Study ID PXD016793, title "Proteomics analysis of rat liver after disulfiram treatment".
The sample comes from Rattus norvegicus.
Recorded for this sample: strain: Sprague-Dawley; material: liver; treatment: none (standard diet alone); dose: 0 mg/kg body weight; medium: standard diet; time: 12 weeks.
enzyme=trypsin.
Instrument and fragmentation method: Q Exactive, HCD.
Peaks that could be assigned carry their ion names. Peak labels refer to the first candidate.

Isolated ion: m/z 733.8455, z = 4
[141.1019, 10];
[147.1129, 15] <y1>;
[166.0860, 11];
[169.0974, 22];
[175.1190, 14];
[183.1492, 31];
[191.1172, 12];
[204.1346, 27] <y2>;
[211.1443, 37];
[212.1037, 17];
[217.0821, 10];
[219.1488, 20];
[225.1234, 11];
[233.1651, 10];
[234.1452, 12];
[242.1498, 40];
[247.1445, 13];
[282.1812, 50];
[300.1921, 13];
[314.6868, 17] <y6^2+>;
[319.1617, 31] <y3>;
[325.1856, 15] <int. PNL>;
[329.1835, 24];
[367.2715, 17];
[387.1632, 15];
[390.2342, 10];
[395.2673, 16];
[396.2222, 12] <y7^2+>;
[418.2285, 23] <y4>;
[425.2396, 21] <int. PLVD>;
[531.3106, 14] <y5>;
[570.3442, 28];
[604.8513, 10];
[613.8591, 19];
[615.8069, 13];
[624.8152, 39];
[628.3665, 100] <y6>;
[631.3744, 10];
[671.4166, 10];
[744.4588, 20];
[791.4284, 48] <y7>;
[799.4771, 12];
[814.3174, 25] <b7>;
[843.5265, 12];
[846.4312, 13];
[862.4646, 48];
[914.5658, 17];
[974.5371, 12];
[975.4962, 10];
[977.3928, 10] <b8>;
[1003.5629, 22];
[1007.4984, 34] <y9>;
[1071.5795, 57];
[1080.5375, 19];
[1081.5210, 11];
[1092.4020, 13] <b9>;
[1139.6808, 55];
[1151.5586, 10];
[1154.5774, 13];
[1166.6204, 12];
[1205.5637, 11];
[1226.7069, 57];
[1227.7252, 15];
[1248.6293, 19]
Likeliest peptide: GTH[Carbamidomethyl]M[Oxidation]ENAYDFYKPNLASEYPLVDGK [0.30]; [Carbamidomethyl]-GTHM[Oxidation]ENAYDFYKPNLASEYPLVDGK [0.05]
Same sequence; the site is what is uncertain.